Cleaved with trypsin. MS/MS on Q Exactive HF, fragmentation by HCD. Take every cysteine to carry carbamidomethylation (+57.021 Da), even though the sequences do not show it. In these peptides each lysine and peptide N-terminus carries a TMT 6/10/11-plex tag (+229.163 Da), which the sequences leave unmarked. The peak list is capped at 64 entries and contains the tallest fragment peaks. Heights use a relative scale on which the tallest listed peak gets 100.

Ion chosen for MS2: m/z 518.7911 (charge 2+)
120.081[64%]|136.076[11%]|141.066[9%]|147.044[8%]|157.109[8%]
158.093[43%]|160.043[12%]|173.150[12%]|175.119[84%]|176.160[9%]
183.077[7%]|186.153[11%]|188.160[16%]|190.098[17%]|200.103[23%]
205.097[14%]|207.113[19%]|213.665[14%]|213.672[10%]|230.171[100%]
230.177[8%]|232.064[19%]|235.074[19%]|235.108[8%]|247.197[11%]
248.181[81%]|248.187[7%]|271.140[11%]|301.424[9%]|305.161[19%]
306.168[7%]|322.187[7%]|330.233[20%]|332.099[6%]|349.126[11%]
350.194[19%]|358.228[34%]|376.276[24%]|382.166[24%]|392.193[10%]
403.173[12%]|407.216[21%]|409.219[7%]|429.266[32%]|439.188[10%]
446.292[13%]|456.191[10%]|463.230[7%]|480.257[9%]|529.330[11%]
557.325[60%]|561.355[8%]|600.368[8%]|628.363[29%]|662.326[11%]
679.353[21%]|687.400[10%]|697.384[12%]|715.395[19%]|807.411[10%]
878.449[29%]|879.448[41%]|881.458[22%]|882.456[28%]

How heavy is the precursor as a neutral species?
1035.568 Da, calculated as (m/z − 1.00728) × 2.

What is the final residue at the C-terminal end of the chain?
Arginine (R)

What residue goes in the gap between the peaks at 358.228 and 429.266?
For a gap of 71.038, the match is alanine (A), with residue mass 71.037.

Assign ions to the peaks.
{"120.081": "immonium F", "157.109": "y1-H2O", "158.093": "y1-NH3", "175.119": "y1", "230.171": "intact tag", "271.140": "int AQA", "305.161": "y2-NH3", "322.187": "y2", "330.233": "a1", "358.228": "b1", "392.193": "y3-NH3", "409.219": "y3", "429.266": "b2", "463.230": "y4-NH3", "480.257": "y4", "529.330": "a3", "557.325": "b3", "600.368": "a4", "628.363": "b4", "662.326": "y6-NH3", "679.353": "y6", "687.400": "a5", "697.384": "b5-H2O", "715.395": "b5"}

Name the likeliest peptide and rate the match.
QAQASFR
Est. probability: 0.99
Close rivals: none close

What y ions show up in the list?
y1, y2, y3, y4 and y6.

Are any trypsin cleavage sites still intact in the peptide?
Zero.

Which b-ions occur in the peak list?
b1, b2, b3, b4 and b5.